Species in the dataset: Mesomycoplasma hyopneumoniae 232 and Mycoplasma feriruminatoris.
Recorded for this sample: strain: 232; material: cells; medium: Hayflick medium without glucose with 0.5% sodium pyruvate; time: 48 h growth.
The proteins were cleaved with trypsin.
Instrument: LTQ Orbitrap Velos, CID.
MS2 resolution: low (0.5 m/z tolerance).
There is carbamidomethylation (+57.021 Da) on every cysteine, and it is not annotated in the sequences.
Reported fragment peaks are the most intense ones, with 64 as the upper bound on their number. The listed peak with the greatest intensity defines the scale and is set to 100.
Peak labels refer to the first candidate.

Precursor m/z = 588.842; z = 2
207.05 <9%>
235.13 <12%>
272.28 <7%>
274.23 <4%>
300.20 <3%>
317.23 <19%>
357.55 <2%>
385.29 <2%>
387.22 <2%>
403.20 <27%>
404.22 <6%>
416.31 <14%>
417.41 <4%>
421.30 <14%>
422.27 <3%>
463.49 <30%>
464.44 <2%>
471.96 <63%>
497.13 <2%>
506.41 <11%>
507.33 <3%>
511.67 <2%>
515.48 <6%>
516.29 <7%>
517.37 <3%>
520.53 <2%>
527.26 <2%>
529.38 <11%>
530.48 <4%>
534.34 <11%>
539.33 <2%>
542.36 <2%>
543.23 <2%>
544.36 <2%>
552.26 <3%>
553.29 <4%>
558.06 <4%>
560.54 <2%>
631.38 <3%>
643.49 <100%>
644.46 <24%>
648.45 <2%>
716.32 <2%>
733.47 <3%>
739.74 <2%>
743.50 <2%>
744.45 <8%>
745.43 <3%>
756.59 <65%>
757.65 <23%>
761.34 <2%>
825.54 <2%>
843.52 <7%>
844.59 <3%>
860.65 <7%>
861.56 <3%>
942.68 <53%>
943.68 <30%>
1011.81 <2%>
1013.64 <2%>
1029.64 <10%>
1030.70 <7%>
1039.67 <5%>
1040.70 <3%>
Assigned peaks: 317.23 -> y3; 416.31 -> y4; 529.38 -> y5; 643.49 -> y6; 756.59 -> y7; 942.68 -> y8; 471.96 -> y8^2+; 1029.64 -> y9; 235.13 -> b2; 421.30 -> b3; 534.34 -> b4; 648.45 -> b5; 860.65 -> b7; 300.20 -> y3-NH3; 403.20 -> b3-H2O; 516.29 -> b4-H2O; 631.38 -> b5-NH3; 743.50 -> b6-H2O; 744.45 -> b6-NH3; 843.52 -> b7-NH3; 1013.64 -> b9-NH3; 207.05 -> a2; 733.47 -> a6; 506.41 -> a4 or y9-H2O^2+; 404.22 -> b3-H2O isotope; 417.41 -> y4 isotope; 422.27 -> b3 isotope; 517.37 -> b4-H2O isotope; 530.48 -> y5 isotope; 644.46 -> y6 isotope; 745.43 -> b6-NH3 isotope; 757.65 -> y7 isotope; 844.59 -> b7-NH3 isotope; 861.56 -> b7 isotope; 943.68 -> y8 isotope
Top candidate: FSWLNLVGLK (99%)
Modifications: none | Formula: C58H89N13O13 | Protein's organism: Mesomycoplasma hyopneumoniae | Observed mass: 1175.669 Da